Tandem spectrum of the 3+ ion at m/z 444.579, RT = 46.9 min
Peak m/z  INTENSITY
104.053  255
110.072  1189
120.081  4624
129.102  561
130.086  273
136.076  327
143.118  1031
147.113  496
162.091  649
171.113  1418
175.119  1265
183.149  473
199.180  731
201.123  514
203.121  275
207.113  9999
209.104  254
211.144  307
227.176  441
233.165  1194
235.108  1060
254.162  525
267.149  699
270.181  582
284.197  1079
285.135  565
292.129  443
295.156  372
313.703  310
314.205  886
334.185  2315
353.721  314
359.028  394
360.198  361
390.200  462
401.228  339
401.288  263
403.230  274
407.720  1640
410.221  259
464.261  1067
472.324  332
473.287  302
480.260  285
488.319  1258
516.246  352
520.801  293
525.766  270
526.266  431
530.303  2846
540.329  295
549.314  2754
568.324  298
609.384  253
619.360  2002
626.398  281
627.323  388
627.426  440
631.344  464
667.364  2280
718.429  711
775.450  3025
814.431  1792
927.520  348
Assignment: SFGLIFHGLANR
Probability correct: 99%
Elemental formula: C62H94N18O15; Theoretical neutral mass: 1330.7146 Da; Backbone bonds with an ion: 9 of 11; From protein: Protein takeout (PSYICH_LOCUS9915, A0A9P0D4S7); Location: 225-236; Observed mass: 1330.715 Da; Stretches of unproven order: S1-F2, A10-N11
Annotation: 110.07 (Imm-H), 120.08 (Imm-F), 175.12 (y1), 199.18 (internal-LI-28), 207.11 (a2), 227.18 (internal-LI), 235.11 (b2), 284.20 (internal-GLI), 285.14 (internal-FH), 292.13 (b3), 334.19 (y6^2), 360.20 (y3), 407.72 (y7^2), 464.26 (y8^2), 473.29 (y4), 520.80 (y9^2), 530.30 (y5), 549.31 (y10^2), 667.36 (y6), 814.43 (y7), 927.52 (y8)
Probably mixed in: IGVMSLIR, 2+, precursor 444.77. Ions: 171.11 (b2), 270.18 (b3), 401.29 (y3), 488.32 (y4), 619.36 (y5), 718.43 (y6), 775.45 (y7)

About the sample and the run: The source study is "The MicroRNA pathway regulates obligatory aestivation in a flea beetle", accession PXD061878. The biological material was derived from Psylliodes chrysocephalus. The sample: material: whole body, adult females (pool of 4). Digestion protease: trypsin. Note that the data were acquired on Q Exactive with HCD fragmentation.